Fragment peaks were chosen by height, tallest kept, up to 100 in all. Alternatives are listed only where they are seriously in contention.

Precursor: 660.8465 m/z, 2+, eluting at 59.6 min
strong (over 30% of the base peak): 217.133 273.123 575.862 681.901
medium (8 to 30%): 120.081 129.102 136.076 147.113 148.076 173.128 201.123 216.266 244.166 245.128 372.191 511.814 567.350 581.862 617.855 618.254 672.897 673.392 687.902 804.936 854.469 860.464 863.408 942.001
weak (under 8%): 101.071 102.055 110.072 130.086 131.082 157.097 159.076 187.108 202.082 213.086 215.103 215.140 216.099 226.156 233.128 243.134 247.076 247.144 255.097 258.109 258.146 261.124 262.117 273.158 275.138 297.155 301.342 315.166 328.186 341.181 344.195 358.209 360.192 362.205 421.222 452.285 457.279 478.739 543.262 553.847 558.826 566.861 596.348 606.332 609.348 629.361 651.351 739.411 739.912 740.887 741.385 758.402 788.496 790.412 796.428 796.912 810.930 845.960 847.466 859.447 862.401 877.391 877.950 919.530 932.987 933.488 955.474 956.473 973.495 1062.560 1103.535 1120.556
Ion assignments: 147.113 y1; 244.166 y2; 358.209 y3; 457.279 y4; 629.361 y6; 758.402 y7; 859.447 y8; 973.495 y9; 1120.556 y10; 201.123 b2; 129.102 y1-H2O; 130.086 y1-NH3; 226.156 y2-H2O; 341.181 y3-NH3; 741.385 y7-NH3; 421.222 y8-H2O++; 956.473 y9-NH3; 478.739 y9-NH3++; 1103.535 y10-NH3; 173.128 a2; 102.055 imm(E); 120.081 imm(F)
Call: SLFNTETAVNPK [0.99]
Elemental formula: C58H93N15O20; Calculated monoisotopic mass: 1319.6721 Da; Precursor error: +4.8 ppm; Bonds covered: 9 of 11; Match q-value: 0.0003; Source protein: NHS-like protein 2 (Nhsl2, B1AXH1); Position in protein: 265-276; Species: Mus musculus; Measured neutral mass: 1319.678 Da

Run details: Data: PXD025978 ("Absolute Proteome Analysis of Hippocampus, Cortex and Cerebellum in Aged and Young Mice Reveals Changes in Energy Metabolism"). Source organism: Mus musculus. Sample conditions: strain: C57BL/10J; extract: SDS lysate, MED FASP LysC and trypsin digest. Proteins were digested with trypsin. Precursors were fragmented using HCD; instrument: Q Exactive HF.